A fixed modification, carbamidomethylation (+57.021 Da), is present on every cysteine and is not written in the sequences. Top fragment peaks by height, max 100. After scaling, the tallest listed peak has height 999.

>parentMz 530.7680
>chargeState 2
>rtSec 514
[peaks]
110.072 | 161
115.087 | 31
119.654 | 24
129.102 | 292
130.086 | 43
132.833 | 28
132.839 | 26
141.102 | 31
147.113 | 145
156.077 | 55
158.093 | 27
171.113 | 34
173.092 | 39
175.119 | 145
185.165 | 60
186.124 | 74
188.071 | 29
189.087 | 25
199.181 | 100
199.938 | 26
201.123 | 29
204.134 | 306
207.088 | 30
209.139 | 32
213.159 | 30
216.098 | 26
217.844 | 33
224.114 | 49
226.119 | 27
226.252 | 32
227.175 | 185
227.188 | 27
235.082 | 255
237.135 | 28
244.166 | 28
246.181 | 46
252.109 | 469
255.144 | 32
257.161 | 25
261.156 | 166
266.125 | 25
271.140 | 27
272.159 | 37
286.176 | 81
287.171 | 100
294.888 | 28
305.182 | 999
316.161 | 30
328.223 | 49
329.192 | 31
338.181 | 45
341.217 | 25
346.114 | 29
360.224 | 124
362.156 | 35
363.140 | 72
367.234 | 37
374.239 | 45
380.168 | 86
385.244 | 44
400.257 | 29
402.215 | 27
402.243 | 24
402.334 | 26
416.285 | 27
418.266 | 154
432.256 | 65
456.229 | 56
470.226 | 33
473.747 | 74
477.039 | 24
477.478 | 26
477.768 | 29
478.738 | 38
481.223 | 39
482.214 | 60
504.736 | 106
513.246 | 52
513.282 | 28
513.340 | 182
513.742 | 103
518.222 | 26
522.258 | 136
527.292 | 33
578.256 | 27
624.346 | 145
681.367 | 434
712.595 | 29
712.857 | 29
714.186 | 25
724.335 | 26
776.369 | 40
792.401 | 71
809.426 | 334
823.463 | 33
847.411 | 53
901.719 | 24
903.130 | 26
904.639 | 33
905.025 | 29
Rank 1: NHQGPPTGPR (confidence 99%)
PTMs: none; Calculated mass: 1059.5210 Da; Mass error: +0.4 ppm; Share of listed intensity explained: 33%; Backbone bonds with an ion: 7 of 9; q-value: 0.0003; From protein: tRNA (guanine(26)-N(2))-dimethyltransferase (A0A0F7SSZ5); Position in protein: 376-385; Species: Phaffia rhodozyma
Interpreted peaks: 252.109 b2 | 681.367 y7 | 809.426 y8 | 235.082 b2-NH3 | 110.072 immonium H | 175.119 y1 | 624.346 y6 | 522.258 p-NH3++ | 380.168 b3 | 473.747 y9++ | 363.140 b3-NH3 | 792.401 y8-NH3 | 224.114 a2 | 362.156 b3-H2O | 527.292 y5 | 255.144 y2-NH3 | 329.192 y3 | 158.093 y1-NH3

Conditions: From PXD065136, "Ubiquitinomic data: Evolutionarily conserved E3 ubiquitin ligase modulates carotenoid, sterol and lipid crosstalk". The analysed material came from Phaffia rhodozyma. Conditions of this sample: strain: CBS 6938; material: cells; time: 12 h culture; extract: K-ε-GG ubiquitin remnant peptide enrichment. The protease used was trypsin. Acquisition: HCD on Q Exactive HF-X.